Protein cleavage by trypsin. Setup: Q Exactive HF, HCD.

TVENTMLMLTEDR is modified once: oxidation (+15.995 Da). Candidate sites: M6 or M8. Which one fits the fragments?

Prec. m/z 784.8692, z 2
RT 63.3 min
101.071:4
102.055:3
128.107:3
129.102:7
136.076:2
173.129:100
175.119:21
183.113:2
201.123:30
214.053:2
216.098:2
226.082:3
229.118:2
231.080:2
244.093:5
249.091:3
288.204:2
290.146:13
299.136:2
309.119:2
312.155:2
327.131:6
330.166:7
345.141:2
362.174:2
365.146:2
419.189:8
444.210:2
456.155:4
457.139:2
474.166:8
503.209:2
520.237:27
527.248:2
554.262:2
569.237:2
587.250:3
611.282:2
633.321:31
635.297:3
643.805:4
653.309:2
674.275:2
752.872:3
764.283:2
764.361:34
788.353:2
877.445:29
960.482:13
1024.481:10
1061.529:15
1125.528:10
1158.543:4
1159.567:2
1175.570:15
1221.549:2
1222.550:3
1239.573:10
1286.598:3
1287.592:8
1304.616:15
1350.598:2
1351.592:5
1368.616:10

The ions y6+ at 764.361 and y7+ at 877.445 fit M6 and not M8. TVENTM(+15.99)LMLTEDR, with M6 as the site.

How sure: 99%
Peak assignments:
  175.12 y1+
  290.15 y2+
  419.19 y3+
  520.24 y4+
  633.32 y5+
  764.36 y6+
  877.45 y7+
  1024.48 y8+
  1125.53 y9+
  1239.57 y10+
  1368.62 y11+
  201.12 b2+
  330.17 b3+
  444.21 b4+
  503.21 y4-NH3+
  960.48 y8-CH4SO+
  1061.53 y9-CH4SO+
  554.26 y9-H2O++
  1175.57 y10-CH4SO+
  1222.55 y10-NH3+
  611.28 y10-H2O++
  1304.62 y11-CH4SO+
  1350.60 y11-H2O+
  1351.59 y11-NH3+
  183.11 b2-H2O+
  312.16 b3-H2O+
  527.25 b5-H2O+
  788.35 b7-NH3+
  173.13 a2+
  752.87 precursor-CH4SO++
  216.10 int(NT)
  226.08 int(EN-H2O)
  229.12 int(VE)
  231.08 int(TM(+15.99)-H2O)
  244.09 int(EN)
  249.09 int(TM(+15.99))
  327.13 int(ENT-H2O)
  345.14 int(ENT)
  362.17 int(TM(+15.99)L)
  102.06 imm E